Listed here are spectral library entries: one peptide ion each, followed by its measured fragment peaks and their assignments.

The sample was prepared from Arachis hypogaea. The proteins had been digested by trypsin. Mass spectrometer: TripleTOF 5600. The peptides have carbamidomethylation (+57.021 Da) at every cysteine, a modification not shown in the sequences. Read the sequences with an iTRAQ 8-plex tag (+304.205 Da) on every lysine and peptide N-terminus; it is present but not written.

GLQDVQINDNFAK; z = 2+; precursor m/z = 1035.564
{141.100, 3}
{143.102, 8}
{145.104, 8}
{201.182, 13}
{203.191, 4}
{205.192, 3}
{219.190, 10}
{221.194, 5}
{305.214, 8} intact tag
{362.225, 9} b1
{362.257, 3}
{385.179, 3}
{418.229, 6}
{447.323, 4} a2
{451.305, 11}
{451.328, 8} y1
{475.297, 4}
{475.321, 10} b2
{522.359, 8} y2
{584.293, 4}
{603.352, 11}
{603.383, 6} b3
{627.280, 6}
{644.332, 3}
{649.355, 3}
{669.421, 4} y3
{717.390, 4}
{718.373, 7}
{718.411, 23} b4
{748.424, 7}
{754.427, 4}
{757.412, 3}
{783.453, 13} y4
{783.487, 4}
{789.484, 4} a5
{817.474, 17} b5
{861.474, 3}
{898.499, 4} y5
{917.526, 10}
{920.427, 5}
{920.466, 8}
{926.480, 5}
{945.494, 7}
{945.542, 12} b6
{1012.538, 9} y6
{1018.489, 4}
{1026.554, 8} prec-H2O++
{1027.524, 4}
{1058.586, 6}
{1058.624, 10} b7
{1125.634, 3} y7
{1172.648, 3} b8
{1173.619, 4}
{1191.629, 4}
{1208.660, 3}
{1236.668, 3} y8-NH3
{1287.705, 6} b9
{1288.730, 3} b9 iso1
{1351.749, 6}
{1353.758, 6}
{1401.672, 4}
{1401.769, 3} b10
{1467.818, 4} y10
{2070.081, 100}
Confidence: 99%

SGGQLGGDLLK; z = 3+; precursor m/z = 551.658
{110.073, 23}
{136.075, 25}
{138.038, 9}
{141.104, 9}
{143.100, 18}
{145.101, 18}
{147.109, 18}
{159.105, 18}
{160.089, 13}
{163.111, 13}
{175.120, 11}
{201.182, 71}
{203.181, 20}
{205.190, 10}
{217.081, 11}
{219.194, 44}
{223.201, 13}
{259.095, 12}
{305.199, 9}
{305.214, 18} intact tag
{323.217, 13}
{343.175, 9}
{361.192, 7}
{362.236, 7}
{374.227, 13}
{392.246, 19} b1
{404.284, 10}
{418.295, 11}
{420.232, 6}
{431.249, 9} b2-H2O
{445.259, 7} y6-NH3++
{449.265, 9} b2
{450.319, 8}
{451.317, 100} y1
{463.273, 26}
{491.294, 7}
{505.302, 7}
{506.275, 16}
{506.300, 9} b3
{508.342, 28}
{523.310, 17}
{534.359, 10}
{562.335, 32}
{562.363, 29}
{564.371, 9}
{564.398, 32} y2
{574.287, 9}
{579.368, 16}
{606.358, 11} a4
{634.327, 39}
{634.345, 49} b4
{634.366, 20}
{675.433, 34}
{675.461, 9}
{677.483, 7} y3
{690.404, 8}
{747.435, 14} b5
{849.525, 7} y5
{958.485, 6} b8-H2O
{958.502, 6}
{976.476, 22}
{976.506, 31} b8
{976.531, 12}
{1265.647, 8}
Confidence: 99%